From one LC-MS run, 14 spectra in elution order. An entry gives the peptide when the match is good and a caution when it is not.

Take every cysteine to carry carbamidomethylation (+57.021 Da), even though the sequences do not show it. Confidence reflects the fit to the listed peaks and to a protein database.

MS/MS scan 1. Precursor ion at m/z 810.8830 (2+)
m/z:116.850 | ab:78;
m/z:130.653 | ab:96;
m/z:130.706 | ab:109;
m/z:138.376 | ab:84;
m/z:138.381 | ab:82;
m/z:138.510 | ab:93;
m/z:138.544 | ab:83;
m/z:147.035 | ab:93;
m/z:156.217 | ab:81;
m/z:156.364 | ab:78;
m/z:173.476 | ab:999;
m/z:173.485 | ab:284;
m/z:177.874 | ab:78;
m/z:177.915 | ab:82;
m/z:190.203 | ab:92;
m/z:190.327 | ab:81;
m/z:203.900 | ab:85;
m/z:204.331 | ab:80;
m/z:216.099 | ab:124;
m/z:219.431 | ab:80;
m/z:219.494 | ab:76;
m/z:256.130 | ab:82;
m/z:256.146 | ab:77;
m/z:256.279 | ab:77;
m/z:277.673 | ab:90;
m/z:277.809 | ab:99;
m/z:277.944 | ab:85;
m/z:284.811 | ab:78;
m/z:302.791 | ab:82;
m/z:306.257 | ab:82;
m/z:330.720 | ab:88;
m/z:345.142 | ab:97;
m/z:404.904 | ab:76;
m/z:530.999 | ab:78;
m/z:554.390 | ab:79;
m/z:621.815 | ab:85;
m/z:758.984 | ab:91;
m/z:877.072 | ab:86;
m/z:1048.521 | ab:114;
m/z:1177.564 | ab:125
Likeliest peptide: NTEVESSDVAAELEK
Reliability: 0.90
Monoisotopic mass: 1619.7526 Da
Bonds covered: 4 of 14
Peak identities:
* 1048.521 = y10
* 1177.564 = y11
* 216.099 = b2
* 345.142 = b3

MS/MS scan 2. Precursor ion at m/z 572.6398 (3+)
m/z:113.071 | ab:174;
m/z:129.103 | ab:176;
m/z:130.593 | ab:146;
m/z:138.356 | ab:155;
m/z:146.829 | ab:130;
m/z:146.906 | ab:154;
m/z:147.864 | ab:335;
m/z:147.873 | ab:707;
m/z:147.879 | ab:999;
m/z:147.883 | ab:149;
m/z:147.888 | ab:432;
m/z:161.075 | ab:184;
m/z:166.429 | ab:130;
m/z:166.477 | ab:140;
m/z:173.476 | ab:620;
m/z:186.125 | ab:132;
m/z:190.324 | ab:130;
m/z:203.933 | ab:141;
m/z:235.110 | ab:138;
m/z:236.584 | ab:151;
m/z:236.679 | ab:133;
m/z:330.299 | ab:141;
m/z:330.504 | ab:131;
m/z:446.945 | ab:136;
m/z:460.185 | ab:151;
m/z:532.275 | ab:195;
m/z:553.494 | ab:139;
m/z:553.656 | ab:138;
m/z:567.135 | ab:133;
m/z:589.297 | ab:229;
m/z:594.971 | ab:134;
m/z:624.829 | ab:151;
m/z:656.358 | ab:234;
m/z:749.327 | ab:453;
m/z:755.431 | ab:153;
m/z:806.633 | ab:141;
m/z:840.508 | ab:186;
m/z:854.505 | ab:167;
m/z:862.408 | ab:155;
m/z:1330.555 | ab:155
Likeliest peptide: VEKGEVLVICGPSGSGK
Reliability: 0.90
Monoisotopic mass: 1714.8924 Da
Bonds covered: 5 of 16
Peak identities:
* 532.275 = y6
* 589.297 = y7
* 749.327 = y8
* 862.408 = y9
* 755.431 = b7
* 854.505 = b8
* 129.103 = y1-18
* 186.125 = y2-18

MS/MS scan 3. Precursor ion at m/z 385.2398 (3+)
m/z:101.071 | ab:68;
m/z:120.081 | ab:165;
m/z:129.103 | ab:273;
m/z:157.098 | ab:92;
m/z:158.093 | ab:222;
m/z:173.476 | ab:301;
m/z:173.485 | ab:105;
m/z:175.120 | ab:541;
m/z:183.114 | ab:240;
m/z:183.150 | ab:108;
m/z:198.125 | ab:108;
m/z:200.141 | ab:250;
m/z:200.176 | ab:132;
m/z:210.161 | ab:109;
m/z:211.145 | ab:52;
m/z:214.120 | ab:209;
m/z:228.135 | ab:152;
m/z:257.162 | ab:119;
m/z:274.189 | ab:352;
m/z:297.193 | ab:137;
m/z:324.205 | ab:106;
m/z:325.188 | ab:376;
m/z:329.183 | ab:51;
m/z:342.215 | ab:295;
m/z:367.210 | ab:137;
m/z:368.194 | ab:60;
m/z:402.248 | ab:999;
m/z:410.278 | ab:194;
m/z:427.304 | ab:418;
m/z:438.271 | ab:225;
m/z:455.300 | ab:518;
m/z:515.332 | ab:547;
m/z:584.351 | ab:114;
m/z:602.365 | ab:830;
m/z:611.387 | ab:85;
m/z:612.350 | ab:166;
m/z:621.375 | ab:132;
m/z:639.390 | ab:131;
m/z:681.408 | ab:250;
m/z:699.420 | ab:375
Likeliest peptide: KVNIPSLQVR
Reliability: 0.99
Monoisotopic mass: 1152.6979 Da
Bonds covered: 7 of 9
Peak identities:
* 175.120 = y1
* 274.189 = y2
* 402.248 = y3
* 515.332 = y4
* 602.365 = y5
* 699.420 = y6
* 342.215 = b3
* 455.300 = b4
* 639.390 = b6
* 158.093 = y1-17
* 257.162 = y2-17
* 584.351 = y5-18
* 681.408 = y6-18
* 210.161 = b2-18
* 211.145 = b2-17
* 324.205 = b3-18
* 325.188 = b3-17
* 438.271 = b4-17
* 621.375 = b6-18
* 200.176 = a2
* 427.304 = a4
* 611.387 = a6
* 200.141 = int. NI-28
* 214.120 = int. VN
* 228.135 = int. NI
* 329.183 = int. SLQ
* 101.071 = imm Q

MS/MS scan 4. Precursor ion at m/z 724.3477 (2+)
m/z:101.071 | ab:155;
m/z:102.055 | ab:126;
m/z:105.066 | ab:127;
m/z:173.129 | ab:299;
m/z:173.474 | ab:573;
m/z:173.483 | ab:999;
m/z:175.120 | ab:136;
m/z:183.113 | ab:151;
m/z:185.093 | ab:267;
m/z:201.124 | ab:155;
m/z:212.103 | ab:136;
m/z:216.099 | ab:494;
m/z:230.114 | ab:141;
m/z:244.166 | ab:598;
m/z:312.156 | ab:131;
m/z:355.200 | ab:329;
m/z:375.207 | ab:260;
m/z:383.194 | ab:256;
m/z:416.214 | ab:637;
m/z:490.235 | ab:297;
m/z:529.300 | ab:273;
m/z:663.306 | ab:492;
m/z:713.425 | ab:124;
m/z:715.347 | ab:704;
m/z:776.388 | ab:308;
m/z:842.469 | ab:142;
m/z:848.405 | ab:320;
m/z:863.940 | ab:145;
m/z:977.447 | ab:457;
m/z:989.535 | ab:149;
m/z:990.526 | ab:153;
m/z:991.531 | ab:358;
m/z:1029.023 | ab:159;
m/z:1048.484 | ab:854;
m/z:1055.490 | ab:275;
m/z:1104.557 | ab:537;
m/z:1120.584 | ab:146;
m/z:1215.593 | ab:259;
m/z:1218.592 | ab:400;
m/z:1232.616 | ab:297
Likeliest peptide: QTGLAENMLDMPK
Reliability: 0.99
Monoisotopic mass: 1446.6847 Da
Bonds covered: 7 of 12
Peak identities:
* 244.166 = y2
* 375.207 = y3
* 490.235 = y4
* 848.405 = y7
* 977.447 = y8
* 1048.484 = y9
* 1218.592 = y11
* 230.114 = b2
* 212.103 = b2-18
* 383.194 = b4-17
* 1055.490 = b10-18
* 101.071 = a1
* 715.347 = precursor-18^2
* 102.055 = imm E

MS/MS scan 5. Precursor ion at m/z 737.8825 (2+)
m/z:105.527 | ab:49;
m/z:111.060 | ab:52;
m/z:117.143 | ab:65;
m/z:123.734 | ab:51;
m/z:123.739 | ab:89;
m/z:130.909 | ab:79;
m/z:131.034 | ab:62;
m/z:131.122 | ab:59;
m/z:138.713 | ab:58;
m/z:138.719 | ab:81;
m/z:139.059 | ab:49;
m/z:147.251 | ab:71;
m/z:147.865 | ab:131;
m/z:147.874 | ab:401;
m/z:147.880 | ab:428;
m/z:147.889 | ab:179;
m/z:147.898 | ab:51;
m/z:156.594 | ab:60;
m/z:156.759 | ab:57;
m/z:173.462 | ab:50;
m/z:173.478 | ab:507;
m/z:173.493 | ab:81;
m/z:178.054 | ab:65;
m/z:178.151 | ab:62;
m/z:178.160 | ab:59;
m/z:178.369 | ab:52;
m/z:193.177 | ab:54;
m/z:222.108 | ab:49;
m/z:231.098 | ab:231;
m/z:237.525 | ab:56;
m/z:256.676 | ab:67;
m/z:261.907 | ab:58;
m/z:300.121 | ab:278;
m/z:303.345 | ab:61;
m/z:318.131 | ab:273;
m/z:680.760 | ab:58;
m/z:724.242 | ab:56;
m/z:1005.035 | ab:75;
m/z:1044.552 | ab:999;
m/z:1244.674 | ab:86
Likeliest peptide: TESLPNTMLEAIR
Reliability: 0.90
Monoisotopic mass: 1473.7497 Da
Bonds covered: 3 of 12
Peak identities:
* 1044.552 = y9
* 1244.674 = y11
* 231.098 = b2
* 318.131 = b3
* 300.121 = b3-18

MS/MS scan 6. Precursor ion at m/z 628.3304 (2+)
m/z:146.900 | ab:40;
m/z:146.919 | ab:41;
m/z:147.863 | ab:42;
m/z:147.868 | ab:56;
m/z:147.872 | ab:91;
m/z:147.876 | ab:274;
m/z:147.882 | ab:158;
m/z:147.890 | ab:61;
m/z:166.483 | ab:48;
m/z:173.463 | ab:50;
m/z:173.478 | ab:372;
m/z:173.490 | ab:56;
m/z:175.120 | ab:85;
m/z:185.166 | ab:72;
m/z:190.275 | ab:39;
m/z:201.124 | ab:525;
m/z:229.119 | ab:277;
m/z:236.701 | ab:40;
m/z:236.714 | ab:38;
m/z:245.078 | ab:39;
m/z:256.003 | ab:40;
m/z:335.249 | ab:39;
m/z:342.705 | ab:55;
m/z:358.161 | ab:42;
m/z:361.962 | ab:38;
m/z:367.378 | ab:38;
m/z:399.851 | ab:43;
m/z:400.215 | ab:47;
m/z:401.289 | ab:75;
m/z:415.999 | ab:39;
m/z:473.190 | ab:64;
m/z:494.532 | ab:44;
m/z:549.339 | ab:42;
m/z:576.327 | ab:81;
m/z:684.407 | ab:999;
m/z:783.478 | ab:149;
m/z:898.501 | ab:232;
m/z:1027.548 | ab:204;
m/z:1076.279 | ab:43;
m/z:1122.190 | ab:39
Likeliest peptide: DLEDVPADLLR
Reliability: 0.99
Monoisotopic mass: 1254.6456 Da
Bonds covered: 6 of 10
Peak identities:
* 175.120 = y1
* 401.289 = y3
* 684.407 = y6
* 342.705 = y6^2
* 783.478 = y7
* 898.501 = y8
* 1027.548 = y9
* 229.119 = b2
* 358.161 = b3
* 473.190 = b4
* 201.124 = a2
* 245.078 = int. ED

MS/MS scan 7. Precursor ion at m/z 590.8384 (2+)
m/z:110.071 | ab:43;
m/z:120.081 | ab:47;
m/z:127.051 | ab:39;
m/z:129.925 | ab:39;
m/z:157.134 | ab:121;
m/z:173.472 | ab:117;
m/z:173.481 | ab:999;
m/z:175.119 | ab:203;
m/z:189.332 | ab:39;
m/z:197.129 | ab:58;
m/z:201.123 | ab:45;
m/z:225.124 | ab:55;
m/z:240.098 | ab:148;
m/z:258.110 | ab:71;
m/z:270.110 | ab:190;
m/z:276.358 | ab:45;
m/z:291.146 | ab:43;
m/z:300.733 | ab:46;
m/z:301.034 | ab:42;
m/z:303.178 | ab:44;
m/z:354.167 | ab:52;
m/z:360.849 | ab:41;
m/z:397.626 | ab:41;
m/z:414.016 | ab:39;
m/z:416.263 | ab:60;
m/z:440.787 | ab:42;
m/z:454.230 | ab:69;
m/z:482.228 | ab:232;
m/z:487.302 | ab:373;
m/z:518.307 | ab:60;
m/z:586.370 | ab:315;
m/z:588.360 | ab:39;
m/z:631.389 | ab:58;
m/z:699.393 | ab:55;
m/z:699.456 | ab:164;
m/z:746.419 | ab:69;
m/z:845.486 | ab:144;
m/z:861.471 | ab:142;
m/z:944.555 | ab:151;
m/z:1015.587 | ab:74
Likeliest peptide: [Gln->pyro-Glu]-QIEQLVALQR
Reliability: 0.99
Monoisotopic mass: 1179.6612 Da
Bonds covered: 8 of 9
Peak identities:
* 175.119 = y1
* 303.178 = y2
* 416.263 = y3
* 487.302 = y4
* 586.370 = y5
* 699.456 = y6
* 225.124 = b2
* 354.167 = b3
* 482.228 = b4
* 861.471 = b8-17
* 197.129 = a2
* 454.230 = a4
Likely co-fragmented peptide: GDLSPGDLAVVDIASGKR (3+, m/z 590.65): y5 518.307, y6 631.389, y7 746.419, y8 845.486, y9 944.555, y10 1015.587

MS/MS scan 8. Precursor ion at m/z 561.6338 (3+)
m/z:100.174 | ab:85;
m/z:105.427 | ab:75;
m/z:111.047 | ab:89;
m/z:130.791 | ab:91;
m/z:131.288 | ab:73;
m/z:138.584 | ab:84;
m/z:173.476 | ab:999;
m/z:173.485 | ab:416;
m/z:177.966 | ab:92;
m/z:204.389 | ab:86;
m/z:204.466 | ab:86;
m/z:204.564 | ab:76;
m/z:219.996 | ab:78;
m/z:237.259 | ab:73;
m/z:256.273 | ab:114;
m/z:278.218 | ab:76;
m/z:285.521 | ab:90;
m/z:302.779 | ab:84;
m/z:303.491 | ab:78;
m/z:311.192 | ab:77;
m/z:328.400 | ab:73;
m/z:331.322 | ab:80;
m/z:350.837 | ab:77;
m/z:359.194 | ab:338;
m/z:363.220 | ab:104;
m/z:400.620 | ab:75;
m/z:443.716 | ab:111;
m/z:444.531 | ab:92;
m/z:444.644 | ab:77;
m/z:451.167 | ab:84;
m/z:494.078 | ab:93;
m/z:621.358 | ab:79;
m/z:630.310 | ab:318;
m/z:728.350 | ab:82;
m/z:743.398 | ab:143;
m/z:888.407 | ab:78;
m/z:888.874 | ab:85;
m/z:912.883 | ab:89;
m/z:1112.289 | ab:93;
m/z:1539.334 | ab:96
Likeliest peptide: VGDEVEVVILGVDPDK
Reliability: 0.90
Monoisotopic mass: 1681.8774 Da
Bonds covered: 4 of 15
Peak identities:
* 359.194 = y3
* 630.310 = y6
* 743.398 = y7
* 728.350 = b7

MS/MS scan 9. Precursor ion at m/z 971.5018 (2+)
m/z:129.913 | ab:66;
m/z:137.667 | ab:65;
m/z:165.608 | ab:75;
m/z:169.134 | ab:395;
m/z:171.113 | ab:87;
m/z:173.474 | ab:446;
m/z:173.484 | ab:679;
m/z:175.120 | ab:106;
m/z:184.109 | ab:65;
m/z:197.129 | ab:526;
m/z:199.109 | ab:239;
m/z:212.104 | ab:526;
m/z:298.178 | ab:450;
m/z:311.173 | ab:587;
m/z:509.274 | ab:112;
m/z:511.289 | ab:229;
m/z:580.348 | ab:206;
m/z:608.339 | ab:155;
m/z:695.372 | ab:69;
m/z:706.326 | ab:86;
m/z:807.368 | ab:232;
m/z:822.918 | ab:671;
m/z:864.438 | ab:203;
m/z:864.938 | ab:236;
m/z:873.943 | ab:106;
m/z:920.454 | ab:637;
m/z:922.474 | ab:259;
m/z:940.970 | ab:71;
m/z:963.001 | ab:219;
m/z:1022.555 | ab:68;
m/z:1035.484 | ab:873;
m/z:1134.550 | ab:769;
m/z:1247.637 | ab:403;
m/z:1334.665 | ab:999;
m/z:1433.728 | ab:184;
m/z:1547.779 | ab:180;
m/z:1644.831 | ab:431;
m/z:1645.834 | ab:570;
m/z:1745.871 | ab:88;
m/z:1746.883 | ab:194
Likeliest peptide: VPTPNVSLVDLTCELER
Reliability: 0.99
Monoisotopic mass: 1940.9877 Da
Bonds covered: 12 of 16
Peak identities:
* 175.120 = y1
* 706.326 = y5
* 807.368 = y6
* 920.454 = y7
* 1035.484 = y8
* 1134.550 = y9
* 1247.637 = y10
* 1334.665 = y11
* 1433.728 = y12
* 1547.779 = y13
* 1644.831 = y14
* 822.918 = y14^2
* 1745.871 = y15
* 197.129 = b2
* 298.178 = b3
* 509.274 = b5
* 608.339 = b6
* 695.372 = b7
* 1022.555 = b10
* 864.438 = y15-18^2
* 864.938 = y15-17^2
* 169.134 = a2
* 580.348 = a6
* 963.001 = precursor-17^2
* 171.113 = int. PT-28
* 184.109 = int. PN-28
* 199.109 = int. PT
* 212.104 = int. PN
* 311.173 = int. PNV
* 511.289 = int. PNVSL
* 1645.834 = y14 M+1

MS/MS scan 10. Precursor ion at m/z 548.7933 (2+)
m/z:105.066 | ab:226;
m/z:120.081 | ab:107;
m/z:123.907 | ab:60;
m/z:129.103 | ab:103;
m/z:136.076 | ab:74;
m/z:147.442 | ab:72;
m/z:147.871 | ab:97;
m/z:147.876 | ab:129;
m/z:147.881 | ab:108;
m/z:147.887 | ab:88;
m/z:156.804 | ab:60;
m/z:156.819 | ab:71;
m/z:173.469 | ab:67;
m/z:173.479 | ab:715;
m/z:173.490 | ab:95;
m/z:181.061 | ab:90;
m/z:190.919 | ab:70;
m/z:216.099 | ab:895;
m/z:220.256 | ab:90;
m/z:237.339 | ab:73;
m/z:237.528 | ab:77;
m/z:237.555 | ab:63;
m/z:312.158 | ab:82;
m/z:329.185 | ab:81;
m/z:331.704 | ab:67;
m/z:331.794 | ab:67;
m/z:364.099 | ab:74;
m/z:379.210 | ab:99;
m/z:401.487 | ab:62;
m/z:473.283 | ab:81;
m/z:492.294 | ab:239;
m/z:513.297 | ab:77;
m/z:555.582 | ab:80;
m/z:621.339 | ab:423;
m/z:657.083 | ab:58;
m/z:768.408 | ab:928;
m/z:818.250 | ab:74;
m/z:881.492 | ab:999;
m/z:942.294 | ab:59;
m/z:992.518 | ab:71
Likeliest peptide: SQLFELFGR
Reliability: 0.99
Monoisotopic mass: 1095.5713 Da
Bonds covered: 5 of 8
Peak identities:
* 379.210 = y3
* 492.294 = y4
* 621.339 = y5
* 768.408 = y6
* 881.492 = y7
* 216.099 = b2
* 329.185 = b3
* 992.518 = y8-17
* 312.158 = b3-17
* 120.081 = imm F

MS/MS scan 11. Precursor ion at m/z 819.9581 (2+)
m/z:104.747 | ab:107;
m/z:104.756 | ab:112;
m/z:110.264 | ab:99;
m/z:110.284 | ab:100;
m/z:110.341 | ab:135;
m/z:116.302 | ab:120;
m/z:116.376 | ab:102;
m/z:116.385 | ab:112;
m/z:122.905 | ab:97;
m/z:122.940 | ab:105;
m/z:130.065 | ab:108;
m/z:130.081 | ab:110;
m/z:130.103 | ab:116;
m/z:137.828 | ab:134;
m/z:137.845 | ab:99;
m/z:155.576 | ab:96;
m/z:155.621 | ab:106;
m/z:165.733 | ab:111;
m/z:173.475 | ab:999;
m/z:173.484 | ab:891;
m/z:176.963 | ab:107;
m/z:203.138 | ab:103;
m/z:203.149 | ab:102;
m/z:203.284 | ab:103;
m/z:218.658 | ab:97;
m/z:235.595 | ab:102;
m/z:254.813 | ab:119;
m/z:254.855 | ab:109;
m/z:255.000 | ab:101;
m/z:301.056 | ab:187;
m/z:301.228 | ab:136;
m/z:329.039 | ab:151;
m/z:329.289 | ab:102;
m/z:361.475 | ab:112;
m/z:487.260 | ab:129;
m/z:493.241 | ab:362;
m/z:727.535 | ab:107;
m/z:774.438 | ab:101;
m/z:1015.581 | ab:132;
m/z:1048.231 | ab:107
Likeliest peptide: [Gln->pyro-Glu]-QAINTLIQGSAADIIK
Reliability: 0.60
Alternatives: something unlisted - 0.40
Peak identities:
* 774.438 = y8
* 1015.581 = y10
* 493.241 = b5-18

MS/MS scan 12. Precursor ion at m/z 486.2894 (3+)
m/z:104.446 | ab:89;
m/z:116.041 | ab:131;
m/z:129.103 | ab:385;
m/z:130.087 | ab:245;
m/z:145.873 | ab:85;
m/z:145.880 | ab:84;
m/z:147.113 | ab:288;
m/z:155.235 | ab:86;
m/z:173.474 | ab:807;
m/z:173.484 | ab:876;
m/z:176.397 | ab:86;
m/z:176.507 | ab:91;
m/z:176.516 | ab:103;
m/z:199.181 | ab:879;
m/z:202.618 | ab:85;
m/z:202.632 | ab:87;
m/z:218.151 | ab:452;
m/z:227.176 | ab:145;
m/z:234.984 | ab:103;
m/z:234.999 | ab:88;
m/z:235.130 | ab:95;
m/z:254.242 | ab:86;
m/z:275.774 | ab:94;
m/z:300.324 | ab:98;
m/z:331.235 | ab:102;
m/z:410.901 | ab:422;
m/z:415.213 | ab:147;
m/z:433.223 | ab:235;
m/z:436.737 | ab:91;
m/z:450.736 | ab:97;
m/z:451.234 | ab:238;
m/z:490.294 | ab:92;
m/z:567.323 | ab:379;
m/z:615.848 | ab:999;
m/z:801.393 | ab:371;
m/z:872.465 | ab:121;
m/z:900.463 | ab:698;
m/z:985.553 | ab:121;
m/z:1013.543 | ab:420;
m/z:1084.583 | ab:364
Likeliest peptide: ILPGDRVEFVLAK
Reliability: 0.90
Monoisotopic mass: 1455.8449 Da
Bonds covered: 5 of 12
Peak identities:
* 147.113 = y1
* 218.151 = y2
* 331.235 = y3
* 567.323 = y10^2
* 615.848 = y11^2
* 410.901 = y11^3
* 227.176 = b2
* 129.103 = y1-18
* 130.087 = y1-17
* 199.181 = a2

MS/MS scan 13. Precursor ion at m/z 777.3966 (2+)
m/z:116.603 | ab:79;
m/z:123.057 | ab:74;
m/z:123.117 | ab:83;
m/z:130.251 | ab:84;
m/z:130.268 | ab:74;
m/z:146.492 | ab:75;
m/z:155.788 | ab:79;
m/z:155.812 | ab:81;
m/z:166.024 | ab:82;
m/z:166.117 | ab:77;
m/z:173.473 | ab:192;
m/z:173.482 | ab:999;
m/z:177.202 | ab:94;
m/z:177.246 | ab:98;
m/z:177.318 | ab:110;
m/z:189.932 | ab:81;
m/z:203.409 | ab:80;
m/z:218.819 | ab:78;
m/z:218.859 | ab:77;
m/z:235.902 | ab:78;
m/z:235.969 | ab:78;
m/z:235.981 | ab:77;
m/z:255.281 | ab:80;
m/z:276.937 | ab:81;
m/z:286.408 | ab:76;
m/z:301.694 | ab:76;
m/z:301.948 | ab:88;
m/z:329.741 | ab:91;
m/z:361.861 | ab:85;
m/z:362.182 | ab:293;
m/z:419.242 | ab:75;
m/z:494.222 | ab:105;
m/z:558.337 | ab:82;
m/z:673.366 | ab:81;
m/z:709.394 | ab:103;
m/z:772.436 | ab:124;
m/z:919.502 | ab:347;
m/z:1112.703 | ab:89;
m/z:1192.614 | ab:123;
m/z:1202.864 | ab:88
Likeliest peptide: [Gln->pyro-Glu]-QLHCIFVDNGVLR
Reliability: 0.90
Monoisotopic mass: 1552.7820 Da
Bonds covered: 5 of 12
Peak identities:
* 558.337 = y5
* 673.366 = y6
* 772.436 = y7
* 919.502 = y8
* 1192.614 = y10
* 362.182 = b3

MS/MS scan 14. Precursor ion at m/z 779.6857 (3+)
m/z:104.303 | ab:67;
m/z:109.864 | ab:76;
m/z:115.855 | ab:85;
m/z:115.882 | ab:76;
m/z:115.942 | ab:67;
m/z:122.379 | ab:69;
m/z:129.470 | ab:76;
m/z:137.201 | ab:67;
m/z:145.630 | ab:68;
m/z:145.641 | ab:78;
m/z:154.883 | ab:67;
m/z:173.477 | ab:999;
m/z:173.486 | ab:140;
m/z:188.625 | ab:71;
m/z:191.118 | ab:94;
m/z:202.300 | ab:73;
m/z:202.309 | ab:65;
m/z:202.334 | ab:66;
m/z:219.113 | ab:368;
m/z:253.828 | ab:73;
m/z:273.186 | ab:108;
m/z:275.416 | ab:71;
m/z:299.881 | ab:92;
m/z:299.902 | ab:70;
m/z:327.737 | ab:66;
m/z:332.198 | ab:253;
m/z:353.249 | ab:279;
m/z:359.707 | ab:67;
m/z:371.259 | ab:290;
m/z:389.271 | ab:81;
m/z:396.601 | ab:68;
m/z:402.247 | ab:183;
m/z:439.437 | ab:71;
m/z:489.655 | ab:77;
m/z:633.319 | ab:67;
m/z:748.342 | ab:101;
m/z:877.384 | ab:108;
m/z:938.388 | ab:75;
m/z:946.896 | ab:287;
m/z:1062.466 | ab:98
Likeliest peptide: AFLLPGLDCGACGQEDCAGLGR
Reliability: 0.90
Monoisotopic mass: 2336.0348 Da
Bonds covered: 8 of 21
Peak identities:
* 402.247 = y4
* 633.319 = y6
* 748.342 = y7
* 877.384 = y8
* 1062.466 = y10
* 946.896 = y18^2
* 219.113 = b2
* 332.198 = b3
* 191.118 = a2

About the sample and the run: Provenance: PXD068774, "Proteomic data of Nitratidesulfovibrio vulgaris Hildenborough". The sample was obtained from Nitratidesulfovibrio vulgaris str. Hildenborough. Experimental condition: strain: Hildenborough DSM 644; material: whole cell pellet; treatment: no sulfamethoxazole; dose: 0 µM; medium: hydrogen, acetate, sulfate; time: day 31, late stationary phase; extract: tryptic digest of crude extract. Digested with trypsin. Instrument = Orbitrap Fusion; fragmentation = HCD.